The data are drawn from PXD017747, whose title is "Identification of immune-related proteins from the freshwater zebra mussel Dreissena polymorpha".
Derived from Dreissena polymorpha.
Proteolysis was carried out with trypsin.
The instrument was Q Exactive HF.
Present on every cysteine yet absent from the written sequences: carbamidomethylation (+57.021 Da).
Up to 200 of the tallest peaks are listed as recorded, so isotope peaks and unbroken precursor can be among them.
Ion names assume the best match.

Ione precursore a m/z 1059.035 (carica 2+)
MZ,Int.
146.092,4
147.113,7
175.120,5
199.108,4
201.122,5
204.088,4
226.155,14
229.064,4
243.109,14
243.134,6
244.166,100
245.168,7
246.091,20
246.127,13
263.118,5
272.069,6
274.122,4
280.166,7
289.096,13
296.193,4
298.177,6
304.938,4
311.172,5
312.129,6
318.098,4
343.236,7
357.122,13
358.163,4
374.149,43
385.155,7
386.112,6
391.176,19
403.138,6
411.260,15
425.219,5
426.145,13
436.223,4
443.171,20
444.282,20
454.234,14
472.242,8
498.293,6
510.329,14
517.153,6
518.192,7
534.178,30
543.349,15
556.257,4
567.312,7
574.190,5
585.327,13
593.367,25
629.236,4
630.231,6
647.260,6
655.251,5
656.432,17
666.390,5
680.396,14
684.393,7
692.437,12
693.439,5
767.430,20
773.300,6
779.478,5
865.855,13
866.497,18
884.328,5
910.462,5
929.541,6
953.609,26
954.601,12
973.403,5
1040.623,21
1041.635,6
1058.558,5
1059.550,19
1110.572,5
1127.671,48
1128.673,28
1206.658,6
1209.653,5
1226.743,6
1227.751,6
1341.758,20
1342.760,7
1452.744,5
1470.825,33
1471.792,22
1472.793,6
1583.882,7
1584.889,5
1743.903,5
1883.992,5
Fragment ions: 147.11 (y1) | 199.11 (internal PT) | 201.12 (internal TV) | 226.16 (y2-H2O) | 229.06 (b2-NH3) | 243.11 (internal NQ) | 243.13 (internal IE) | 244.17 (y2) | 245.17 (y2 isotope) | 246.09 (b2) | 246.13 (internal CI-CO) | 274.12 (internal CI) | 280.17 (internal PTV-H2O) | 289.10 (internal QC) | 298.18 (internal PTV) | 343.24 (y3) | 357.12 (b3-NH3) | 358.16 (internal IED) | 374.15 (b3) | 403.14 (internal NQC) | 411.26 (internal PTVI) | 444.28 (y4) | 510.33 (internal PTVIV) | 517.15 (b4-NH3) | 518.19 (internal CIED) | 534.18 (b4) | 543.35 (y5) | 630.23 (b5-NH3) | 647.26 (b5) | 656.43 (y6) | 953.61 (y9) | 1040.62 (y10) | 1041.64 (y10 isotope) | 1127.67 (y11) | 1128.67 (y11 isotope) | 1226.74 (y12) | 1227.75 (y12 isotope) | 1341.76 (y13) | 1342.76 (y13 isotope) | 1470.83 (y14) | 1583.88 (y15) | 1584.89 (y15 isotope) | 1743.90 (y16)
Sequence: MNQCIEDVSSPTVIVTVPK, probability 99%
Modifications: only the fixed ones
Elemental formula: C90H153N23O31S2
Calculated monoisotopic mass: 2116.0544 Da
Bonds covered: 15 of 18
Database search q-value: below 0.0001
Source protein: Serpin domain-containing protein (DPMN_055935, A0A9D4HR26)
Taxon: Dreissena polymorpha
Precursor neutral mass: 2116.055 Da
Stretches of unproven order: M1-N2, P11-V13